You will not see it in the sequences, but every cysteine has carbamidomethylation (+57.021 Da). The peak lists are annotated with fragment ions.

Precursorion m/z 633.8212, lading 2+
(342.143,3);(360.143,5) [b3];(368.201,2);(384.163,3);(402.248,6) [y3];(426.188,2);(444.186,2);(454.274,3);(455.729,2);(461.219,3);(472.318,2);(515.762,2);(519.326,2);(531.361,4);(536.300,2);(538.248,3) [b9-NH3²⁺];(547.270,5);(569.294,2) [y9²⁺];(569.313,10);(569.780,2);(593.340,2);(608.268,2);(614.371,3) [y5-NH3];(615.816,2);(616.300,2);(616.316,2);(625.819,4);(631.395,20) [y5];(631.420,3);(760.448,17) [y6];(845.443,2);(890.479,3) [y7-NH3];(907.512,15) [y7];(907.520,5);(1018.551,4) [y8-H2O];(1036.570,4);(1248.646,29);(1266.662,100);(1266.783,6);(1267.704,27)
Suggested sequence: ETEFETKLNR (prob. 90%)
Chemical formula: C54H87N15O20; Precursor mass error: +2.1 ppm; Intensity explained: 24%; Backbone bonds with an ion: 5 of 9; Protein: Protein LNK4 (LNK4, Q9FL48); Residues: 228-237; Precursor neutral mass: 1265.628 Da; Order taken from the database: T2-E3, T6-K7, L8-R10

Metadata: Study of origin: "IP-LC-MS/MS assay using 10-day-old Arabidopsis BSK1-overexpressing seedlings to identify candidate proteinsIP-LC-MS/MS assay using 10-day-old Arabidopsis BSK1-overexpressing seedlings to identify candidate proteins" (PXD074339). The material is from Arabidopsis thaliana. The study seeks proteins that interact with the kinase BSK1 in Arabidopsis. Sample details: material: seedlings; time: 10 days; extract: anti-GFP immunoprecipitation. Cleavage enzyme: trypsin. MS2 spectra: CID, acquired on timsTOF Pro.